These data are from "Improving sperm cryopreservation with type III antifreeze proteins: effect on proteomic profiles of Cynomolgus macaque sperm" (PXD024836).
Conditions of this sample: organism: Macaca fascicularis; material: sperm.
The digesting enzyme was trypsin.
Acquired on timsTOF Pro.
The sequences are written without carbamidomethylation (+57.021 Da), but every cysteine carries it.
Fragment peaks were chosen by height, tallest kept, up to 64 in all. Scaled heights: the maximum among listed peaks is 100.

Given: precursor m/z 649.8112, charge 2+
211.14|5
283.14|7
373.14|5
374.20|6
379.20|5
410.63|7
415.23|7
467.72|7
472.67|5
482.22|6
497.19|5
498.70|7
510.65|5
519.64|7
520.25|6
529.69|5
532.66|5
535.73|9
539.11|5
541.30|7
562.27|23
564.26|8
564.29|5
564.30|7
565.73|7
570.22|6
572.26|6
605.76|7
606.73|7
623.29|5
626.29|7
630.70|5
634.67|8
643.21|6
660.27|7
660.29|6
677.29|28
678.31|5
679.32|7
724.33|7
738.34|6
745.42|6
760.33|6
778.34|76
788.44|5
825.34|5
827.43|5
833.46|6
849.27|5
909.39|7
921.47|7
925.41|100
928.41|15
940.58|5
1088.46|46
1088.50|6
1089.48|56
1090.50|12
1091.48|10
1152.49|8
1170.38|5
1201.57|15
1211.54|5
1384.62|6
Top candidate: PLYFTDCNLR
Posterior probability: 50%
Other candidates: PIYFTDCNLR - 50%
Observed mass: 1297.608 Da
Fragment assignments, taking the likeliest candidate:
562.27: y_4
677.29: y_5
778.34: y_6
925.41: y_7
1088.46: y_8
1201.57: y_9
374.20: b_3
660.27: y_5-NH3
760.33: y_6-H2O
535.73: y_8-H2O^2
1089.48: y_8 M+1